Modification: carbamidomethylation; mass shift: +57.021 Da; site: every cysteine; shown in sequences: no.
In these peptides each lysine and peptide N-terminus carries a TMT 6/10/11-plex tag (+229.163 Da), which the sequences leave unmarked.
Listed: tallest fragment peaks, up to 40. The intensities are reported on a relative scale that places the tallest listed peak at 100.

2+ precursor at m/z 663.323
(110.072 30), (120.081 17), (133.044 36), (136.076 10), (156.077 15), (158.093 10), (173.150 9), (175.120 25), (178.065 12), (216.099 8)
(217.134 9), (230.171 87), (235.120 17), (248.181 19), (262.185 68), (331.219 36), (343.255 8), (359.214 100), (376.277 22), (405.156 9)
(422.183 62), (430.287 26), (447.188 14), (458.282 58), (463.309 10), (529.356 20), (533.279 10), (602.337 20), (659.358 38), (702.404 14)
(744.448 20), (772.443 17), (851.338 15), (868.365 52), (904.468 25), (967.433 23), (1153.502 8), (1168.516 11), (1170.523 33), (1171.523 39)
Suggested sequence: EVPFSN(+0.98)CSR
Confidence: 0.99
Molecular formula: C53[13C]4H89N14[15N]O19S
Calculated monoisotopic mass: 1324.6284 Da
From protein: Extracellular calcium-sensing receptor (Casr, Q9QY96)
Protein positions: 536-544
Taxon: Mus musculus
Measured neutral mass: 1324.631 Da
Residues whose order the peaks leave open: P3-F4, S5-N6, C7-S8
Assignments: 120.081 imm F, 133.044 imm C(cam), 158.093 y1-NH3, 175.120 y1, 230.171 cleaved tag, 331.219 a1, 359.214 b1, 405.156 y3-NH3, 422.183 y3, 430.287 a2, 447.188 int(PFSN(+0.98)), 458.282 b2, 702.404 b4, 851.338 y7-NH3, 868.365 y7, 904.468 b6, 967.433 y8

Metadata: Biological source: Mus musculus. The study examines signaling changes underlying beta-cell dysfunction in obese diabetic db/db mice and their recovery toward a normal phenotype when moved from a hyperglycemic to a euglycemic environment. Pancreatic islets from db/db and wild-type mice were profiled by TMT-based quantitative phosphoproteomics and sialylated N-glycopeptide proteomics. Sample conditions: strain: C57BL/6J; material: pancreatic islets.